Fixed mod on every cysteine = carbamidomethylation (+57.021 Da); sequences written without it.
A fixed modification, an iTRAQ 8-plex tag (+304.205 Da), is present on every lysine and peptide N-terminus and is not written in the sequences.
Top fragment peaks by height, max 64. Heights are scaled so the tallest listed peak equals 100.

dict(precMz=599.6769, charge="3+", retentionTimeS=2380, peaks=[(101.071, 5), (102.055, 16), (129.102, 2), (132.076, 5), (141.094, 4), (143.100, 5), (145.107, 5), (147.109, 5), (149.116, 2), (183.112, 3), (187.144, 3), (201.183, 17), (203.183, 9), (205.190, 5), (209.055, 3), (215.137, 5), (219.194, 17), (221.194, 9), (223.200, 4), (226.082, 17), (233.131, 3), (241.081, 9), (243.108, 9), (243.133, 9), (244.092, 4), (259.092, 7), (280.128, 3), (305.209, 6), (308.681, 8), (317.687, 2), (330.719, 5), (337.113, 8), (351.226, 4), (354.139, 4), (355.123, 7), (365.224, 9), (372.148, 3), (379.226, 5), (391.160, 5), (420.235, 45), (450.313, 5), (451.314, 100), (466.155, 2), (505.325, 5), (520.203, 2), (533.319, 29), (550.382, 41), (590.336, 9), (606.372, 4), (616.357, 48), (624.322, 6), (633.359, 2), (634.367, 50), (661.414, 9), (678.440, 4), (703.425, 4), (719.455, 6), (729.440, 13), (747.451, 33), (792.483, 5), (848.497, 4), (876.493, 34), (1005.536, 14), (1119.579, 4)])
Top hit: DLTLEENQVK (prob. 0.99)
PTMs: only the fixed ones
Chemical formula: C64[13C]14H133N19[15N]2O26
Monoisotopic mass: 1796.0141 Da
Explained intensity: 74%
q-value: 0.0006
Neutral mass: 1796.009 Da
Identified fragments: immonium Q (101.071), immonium E (102.055), internal LT-CO (187.144), internal LT (215.137), internal EN-H2O (226.082), internal EE-H2O (241.081), internal NQ (243.108), internal LE (243.133), internal EN (244.092), internal EE (259.092), whole tag (305.209), internal ENQ-H2O (354.139), internal ENQ (372.148), b1 (420.235), y1 (451.314), a2 (505.325), b2 (533.319), y2 (550.382), a3 (606.372), b3-H2O (616.357), b3 (634.367), y3-NH3 (661.414), y3 (678.440), a4 (719.455), b4-H2O (729.440), b4 (747.451), y4 (792.483), a5 (848.497), b5 (876.493), b6 (1005.536), b7 (1119.579)

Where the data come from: Sample: Rattus rattus. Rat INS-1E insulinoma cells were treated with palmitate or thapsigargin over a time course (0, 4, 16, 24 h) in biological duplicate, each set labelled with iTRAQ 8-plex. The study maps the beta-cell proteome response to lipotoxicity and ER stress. Protease for the digest: trypsin. Note that the data were acquired on LTQ Orbitrap Velos with HCD fragmentation.